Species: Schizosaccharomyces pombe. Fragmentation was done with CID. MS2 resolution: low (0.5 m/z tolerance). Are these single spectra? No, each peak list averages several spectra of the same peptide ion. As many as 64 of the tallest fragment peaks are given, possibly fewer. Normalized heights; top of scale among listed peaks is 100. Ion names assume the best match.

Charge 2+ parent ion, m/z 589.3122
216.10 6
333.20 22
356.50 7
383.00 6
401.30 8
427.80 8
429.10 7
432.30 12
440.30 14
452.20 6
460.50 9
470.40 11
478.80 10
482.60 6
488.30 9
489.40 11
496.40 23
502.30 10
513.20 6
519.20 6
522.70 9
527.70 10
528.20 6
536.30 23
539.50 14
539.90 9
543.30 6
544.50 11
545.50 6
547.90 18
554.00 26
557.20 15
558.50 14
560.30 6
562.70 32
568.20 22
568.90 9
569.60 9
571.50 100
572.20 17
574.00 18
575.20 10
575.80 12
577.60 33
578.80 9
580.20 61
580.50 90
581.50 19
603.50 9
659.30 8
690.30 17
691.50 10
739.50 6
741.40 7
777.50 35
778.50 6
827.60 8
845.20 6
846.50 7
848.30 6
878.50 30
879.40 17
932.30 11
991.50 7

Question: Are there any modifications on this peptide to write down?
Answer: No, nothing to report.

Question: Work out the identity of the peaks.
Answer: 333.20 y3, 401.30 b4, 432.30 y4, 470.40 b5-H2O, 488.30 b5, 489.40 y5, 496.40 y10²⁺, 539.90 y11²⁺, 557.20 b6-H2O, 580.50 p-H2O²⁺, 603.50 y6, 690.30 y7, 777.50 y8, 778.50 y8 M+1, 827.60 b9-H2O, 878.50 y9, 879.40 y9 M+1, 991.50 y10

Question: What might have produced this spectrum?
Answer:
#1 VSITSSNGVSAR: 99%